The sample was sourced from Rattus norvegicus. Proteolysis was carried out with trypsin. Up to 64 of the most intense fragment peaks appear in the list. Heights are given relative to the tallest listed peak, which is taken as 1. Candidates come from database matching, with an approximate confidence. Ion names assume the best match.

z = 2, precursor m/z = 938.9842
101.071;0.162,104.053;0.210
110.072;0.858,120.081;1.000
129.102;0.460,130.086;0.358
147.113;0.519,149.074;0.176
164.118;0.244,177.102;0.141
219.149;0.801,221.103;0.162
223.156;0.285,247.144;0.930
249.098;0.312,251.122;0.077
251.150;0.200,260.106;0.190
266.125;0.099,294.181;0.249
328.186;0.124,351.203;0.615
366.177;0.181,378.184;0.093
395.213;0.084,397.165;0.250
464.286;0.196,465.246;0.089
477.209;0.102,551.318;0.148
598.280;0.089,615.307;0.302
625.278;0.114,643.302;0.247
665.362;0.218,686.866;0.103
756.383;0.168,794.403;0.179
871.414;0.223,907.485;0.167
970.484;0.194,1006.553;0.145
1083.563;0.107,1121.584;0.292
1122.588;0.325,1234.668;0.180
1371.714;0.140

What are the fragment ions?
y1+	147.113
y2+	294.181
y3+	351.203
y4+	464.286
y5+	551.318
y6+	665.362
y7+	794.403
y8+	907.485
y9+	1006.553
y10+	1121.584
y11+	1234.668
y12+	1371.714
b2+	247.144
b3+	378.184
b5+	643.302
b6+	756.383
b7+	871.414
b8+	970.484
b9+	1083.563
y1-H2O+	129.102
y1-NH3+	130.086
a2+	219.149
a5+	615.307
HI-CO internal	223.156
HI internal	251.150
MQ internal	260.106
QH internal	266.125
IDV internal	328.186
HID internal	366.177
MQH internal	397.165
HIDV internal	465.246
immonium Q	101.071
immonium M	104.053
immonium H	110.072
immonium F	120.081
y10+ M+1	1122.588

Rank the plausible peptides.
1. VFMQHIDVLENSLGFK [99%]

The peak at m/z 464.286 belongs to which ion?
m/z 464.286 is y4+: the last 4 residues (LGFK), charge 1+.

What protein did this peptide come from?
Major urinary protein (P02761), residues 59 to 74 (shared; other genes: 12).